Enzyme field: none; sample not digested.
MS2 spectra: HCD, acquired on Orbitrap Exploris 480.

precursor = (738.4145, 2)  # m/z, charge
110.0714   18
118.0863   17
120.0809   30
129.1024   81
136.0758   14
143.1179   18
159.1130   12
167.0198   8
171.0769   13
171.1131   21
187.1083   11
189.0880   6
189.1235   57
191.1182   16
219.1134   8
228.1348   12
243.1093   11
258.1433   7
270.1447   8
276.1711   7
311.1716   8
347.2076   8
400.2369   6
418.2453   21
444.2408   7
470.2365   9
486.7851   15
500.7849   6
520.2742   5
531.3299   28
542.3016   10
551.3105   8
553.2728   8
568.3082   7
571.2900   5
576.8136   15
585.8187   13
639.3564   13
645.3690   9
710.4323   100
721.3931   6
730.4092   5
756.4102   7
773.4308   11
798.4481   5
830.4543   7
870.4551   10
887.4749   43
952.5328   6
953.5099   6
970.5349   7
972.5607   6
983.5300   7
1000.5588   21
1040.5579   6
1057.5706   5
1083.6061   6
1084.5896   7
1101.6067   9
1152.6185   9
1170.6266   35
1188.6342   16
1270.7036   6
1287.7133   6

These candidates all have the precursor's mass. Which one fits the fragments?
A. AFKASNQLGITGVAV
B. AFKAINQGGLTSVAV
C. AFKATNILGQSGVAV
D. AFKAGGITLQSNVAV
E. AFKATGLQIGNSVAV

AFKAINQGGLTSVAV, option B. Matches (b and y ions) = 7 for A, 17 for B, 8 for C, 9 for D and 9 for E.

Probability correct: 99%
Explained peaks:
- y2+, 189.1235
- b9+, 887.4749
- b12-H2O+, 1170.6266
- immonium F, 120.0809
- b5+, 531.3299
- b10+, 1000.5588
- b4+, 418.2453
- y2-H2O+, 171.1131
- y1+, 118.0863
- a2+, 191.1182
- b12+, 1188.6342
- b12-H2O++, 585.8187
- internal-TS-H2O, 171.0769
- internal-SV-CO, 159.1130
- internal-IN, 228.1348
- internal-SV, 187.1083
- b7+, 773.4308
- internal-NQ, 243.1093
- b11-H2O++, 542.3016
- b9-NH3+, 870.4551
- b11+, 1101.6067
- b6+, 645.3690
- b2+, 219.1134
- b11++, 551.3105
- b3+, 347.2076
- b10-NH3+, 983.5300
- b7-NH3+, 756.4102
- b9++, 444.2408
- b11-NH3+, 1084.5896
- b8+, 830.4543
- internal-SVA, 258.1433
- internal-FK, 276.1711
- b11-H2O+, 1083.6061
- b10++, 500.7849
- a10+, 972.5607
- b13+, 1287.7133
- internal-TS, 189.0880
- b4-H2O+, 400.2369